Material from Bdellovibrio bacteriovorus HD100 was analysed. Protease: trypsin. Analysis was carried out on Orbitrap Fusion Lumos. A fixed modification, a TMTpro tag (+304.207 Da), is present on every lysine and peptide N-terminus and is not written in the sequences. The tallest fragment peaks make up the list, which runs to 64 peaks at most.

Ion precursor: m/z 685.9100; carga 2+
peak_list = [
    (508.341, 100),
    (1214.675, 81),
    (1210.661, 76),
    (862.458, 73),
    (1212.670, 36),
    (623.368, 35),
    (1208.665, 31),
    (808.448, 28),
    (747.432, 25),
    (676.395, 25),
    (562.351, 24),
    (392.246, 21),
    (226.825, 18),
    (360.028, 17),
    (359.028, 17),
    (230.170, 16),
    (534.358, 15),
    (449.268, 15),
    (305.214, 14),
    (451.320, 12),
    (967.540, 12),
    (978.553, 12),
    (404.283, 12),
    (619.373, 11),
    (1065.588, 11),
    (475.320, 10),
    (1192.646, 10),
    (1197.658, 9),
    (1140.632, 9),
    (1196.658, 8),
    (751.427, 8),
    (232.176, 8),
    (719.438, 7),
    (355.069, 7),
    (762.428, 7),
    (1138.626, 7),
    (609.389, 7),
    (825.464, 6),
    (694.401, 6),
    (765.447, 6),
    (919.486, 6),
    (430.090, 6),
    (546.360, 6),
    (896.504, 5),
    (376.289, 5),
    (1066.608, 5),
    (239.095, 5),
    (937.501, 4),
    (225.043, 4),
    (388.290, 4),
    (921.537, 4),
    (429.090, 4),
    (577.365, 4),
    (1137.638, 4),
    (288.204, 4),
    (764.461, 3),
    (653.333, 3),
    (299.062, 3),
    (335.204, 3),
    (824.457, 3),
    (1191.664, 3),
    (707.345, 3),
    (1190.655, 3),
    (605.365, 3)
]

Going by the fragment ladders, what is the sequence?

With a charge of 2+, the precursor at m/z 685.9100 amounts to 1369.805 Da as a neutral molecule.

For the y series, read from the C-terminus and start from water plus a proton (19.018):
y1 451.320: +432.302 = K(+304.21)
y2 508.341: +57.021 = G
y3 609.389: +101.048 = T
y5 825.464: +216.075 = tentatively C + L/I, or D + T, or E + S, order unknown
y6 896.504: +71.040 = A
y7 967.540: +71.036 = A
From: last y ion; to: whole peptide (MH+); difference: 403.27 = V with the terminal +304.21

b-ion ladder, read starting at the N-terminus, from a single proton (1.007):
b1 404.283: +403.276 = V with the terminal +304.21
b2 475.320: +71.037 = A
b3 546.360: +71.040 = A
b5 762.428: +216.068 = tentatively D + T, or E + S, order unknown
The last b ion falls 590.37 short of MH+ minus water, which corresponds to a gap, left open

So far the sequence reads VAA<216.068>TGK, with masses in place of the unread parts.

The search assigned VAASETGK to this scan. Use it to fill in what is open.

216.068 = SE (calculated 216.075)
Calculated mass 1369.806 Da; observed 1369.805 Da.

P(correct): 99%
Assignments: whole tag (305.214), a1 (376.289), b1 (404.283), y1 (451.320), b2 (475.320), y2 (508.341), b3 (546.360), y3 (609.389), b5 (762.428), y5 (825.464), y6 (896.504), y7 (967.540)
Likely also present: SGIGGADGK, 2+, precursor 685.40. Ions: b2 (449.268), b3 (562.351), b4 (619.373), y3 (623.368), b5 (676.395), y4 (694.401), b6 (747.432), y5 (751.427), y6 (808.448), b7 (862.458), b8 (919.486), y7 (921.537), y8 (978.553)